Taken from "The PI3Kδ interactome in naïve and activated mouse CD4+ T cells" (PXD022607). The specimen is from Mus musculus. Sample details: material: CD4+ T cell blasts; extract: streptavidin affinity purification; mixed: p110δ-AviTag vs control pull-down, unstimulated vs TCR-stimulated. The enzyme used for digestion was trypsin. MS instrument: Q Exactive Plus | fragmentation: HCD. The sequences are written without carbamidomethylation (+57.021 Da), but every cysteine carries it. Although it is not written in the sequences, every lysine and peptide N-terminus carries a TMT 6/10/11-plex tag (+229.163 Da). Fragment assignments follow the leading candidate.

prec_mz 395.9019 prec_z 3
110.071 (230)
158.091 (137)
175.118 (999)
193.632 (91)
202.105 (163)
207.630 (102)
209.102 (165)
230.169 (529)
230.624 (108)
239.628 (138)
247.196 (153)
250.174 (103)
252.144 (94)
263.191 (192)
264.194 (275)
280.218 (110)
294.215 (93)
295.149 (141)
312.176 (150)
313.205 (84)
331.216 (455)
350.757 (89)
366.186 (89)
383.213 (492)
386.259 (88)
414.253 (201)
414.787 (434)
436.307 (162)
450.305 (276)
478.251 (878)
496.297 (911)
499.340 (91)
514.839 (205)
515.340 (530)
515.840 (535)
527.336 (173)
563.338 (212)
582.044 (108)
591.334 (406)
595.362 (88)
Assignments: y1 at 175.118 | y2 at 312.176 | y3 at 383.213 | y4 at 496.297 | y5 at 595.362 | b1 at 331.216 | b2 at 478.251 | b3 at 591.334 | y1-NH3 at 158.091 | y2-NH3 at 295.149 | y3-NH3 at 366.186 | b2-CH4SO at 414.253 | b3-CH4SO at 527.336 | a3 at 563.338 | internal-AH at 209.102 | imm(H) at 110.071 | tag ion at 230.169
Putative peptide: TM(+15.99)LVIAHR, probability 99%
PTMs: oxidation on M2; Error: -5.4 ppm; Cleavages seen: 7 of 7; Observed mass: 1184.684 Da